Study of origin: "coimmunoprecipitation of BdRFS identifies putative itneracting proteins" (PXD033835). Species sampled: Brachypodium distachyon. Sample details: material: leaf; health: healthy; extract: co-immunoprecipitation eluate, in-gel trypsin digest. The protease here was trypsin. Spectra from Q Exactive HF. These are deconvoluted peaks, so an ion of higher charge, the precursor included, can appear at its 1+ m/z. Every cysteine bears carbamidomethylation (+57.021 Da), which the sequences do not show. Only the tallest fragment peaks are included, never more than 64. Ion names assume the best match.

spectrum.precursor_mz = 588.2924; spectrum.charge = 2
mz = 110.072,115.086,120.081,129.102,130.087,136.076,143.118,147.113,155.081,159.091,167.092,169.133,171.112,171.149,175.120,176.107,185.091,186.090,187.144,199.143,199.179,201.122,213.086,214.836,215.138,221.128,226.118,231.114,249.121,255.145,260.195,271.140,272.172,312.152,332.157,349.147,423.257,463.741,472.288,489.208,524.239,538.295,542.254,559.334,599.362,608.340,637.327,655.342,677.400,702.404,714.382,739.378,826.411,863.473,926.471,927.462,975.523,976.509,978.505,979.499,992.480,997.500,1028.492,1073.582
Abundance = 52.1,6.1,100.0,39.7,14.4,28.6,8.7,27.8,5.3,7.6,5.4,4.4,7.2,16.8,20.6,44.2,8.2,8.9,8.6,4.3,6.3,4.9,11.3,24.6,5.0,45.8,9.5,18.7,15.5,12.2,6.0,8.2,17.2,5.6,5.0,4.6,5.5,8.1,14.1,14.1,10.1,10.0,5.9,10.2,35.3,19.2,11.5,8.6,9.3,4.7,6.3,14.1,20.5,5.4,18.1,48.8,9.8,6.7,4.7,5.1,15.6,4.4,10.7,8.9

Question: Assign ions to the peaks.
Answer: 147.113 [y1]; 260.195 [y2]; 423.257 [y3]; 608.340 [y5]; 739.378 [y6]; 826.411 [y7]; 927.462 [y8]; 1028.492 [y9]; 249.121 [b2]; 129.102 [y1-H2O]; 130.087 [y1-NH3]; 231.114 [b2-H2O]; 332.157 [b3-H2O]; 221.128 [a2]; 349.147 [int(ANY)]; 120.081 [F immonium]; 136.076 [Y immonium]

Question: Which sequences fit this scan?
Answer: FTTSMANYIK (prob. 99%)

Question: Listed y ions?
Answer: y1, y2, y3, y5, y6, y7, y8 and y9.